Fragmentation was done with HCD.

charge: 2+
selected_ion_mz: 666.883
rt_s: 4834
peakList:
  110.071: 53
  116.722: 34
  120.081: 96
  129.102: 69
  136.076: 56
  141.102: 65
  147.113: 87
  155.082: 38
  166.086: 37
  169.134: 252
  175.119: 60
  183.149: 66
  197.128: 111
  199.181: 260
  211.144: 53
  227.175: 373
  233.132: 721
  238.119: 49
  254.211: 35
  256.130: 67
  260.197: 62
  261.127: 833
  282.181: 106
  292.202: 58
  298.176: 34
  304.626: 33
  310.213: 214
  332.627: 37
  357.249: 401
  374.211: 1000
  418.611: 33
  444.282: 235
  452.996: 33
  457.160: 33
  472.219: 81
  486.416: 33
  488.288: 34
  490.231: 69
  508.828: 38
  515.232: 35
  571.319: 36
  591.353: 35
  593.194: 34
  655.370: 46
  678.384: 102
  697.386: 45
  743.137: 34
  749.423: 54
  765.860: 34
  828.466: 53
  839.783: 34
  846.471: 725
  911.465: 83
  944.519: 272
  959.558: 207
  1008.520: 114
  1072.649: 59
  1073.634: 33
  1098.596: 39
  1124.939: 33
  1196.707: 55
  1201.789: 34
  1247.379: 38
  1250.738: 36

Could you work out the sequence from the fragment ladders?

At charge 2+, a precursor m/z of 666.883 gives a neutral mass of 1331.751 Da.

y series | from C-terminus | start H2O + H+ (19.018):
y1 147.113: +128.095 = K
y2 260.197: +113.084 = L/I
y3 357.249: +97.052 = P
y4 444.282: +87.033 = S
y5 591.353: +147.071 = F
y6 678.384: +87.031 = S
y7 749.423: +71.039 = A
y8 846.471: +97.048 = P
y9 959.558: +113.087 = L/I
y10 1072.649: +113.091 = L/I
Last y ion to MH+: 260.11 = a gap (could be L/I + M(+15.99), or P + Y, in either order)

For the b series, read from the N-terminus and start from a proton (1.007):
b2 261.127: +260.120 = a gap (could be L/I + M(+15.99), or P + Y, in either order)
b3 374.211: +113.084 = L/I

That gives (260.120 Da)LLPASFSPLK; these steps do not settle the rest. Read L as L or I.

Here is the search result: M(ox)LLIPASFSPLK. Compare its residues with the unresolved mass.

260.120: M(ox)L, 260.119 by calculation
Peptide mass: 1331.752 Da (calculated).

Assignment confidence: confident, 99%
Peak identities: [(120.081, "immonium F"), (129.102, "y1-18"), (147.113, "y1"), (183.149, "int IP-28"), (197.128, "b2-64"), (199.181, "int LL-28"), (211.144, "int IP"), (227.175, "int LL"), (233.132, "a2"), (238.119, "int PAS-18"), (256.130, "int PAS"), (260.197, "y2"), (261.127, "b2"), (282.181, "int IPA"), (298.176, "int SPL"), (310.213, "b3-64"), (357.249, "y3"), (374.211, "b3"), (444.282, "y4"), (490.231, "int PASFS"), (591.353, "y5"), (678.384, "y6"), (749.423, "y7"), (828.466, "y8-18"), (846.471, "y8"), (959.558, "y9"), (1072.649, "y10")]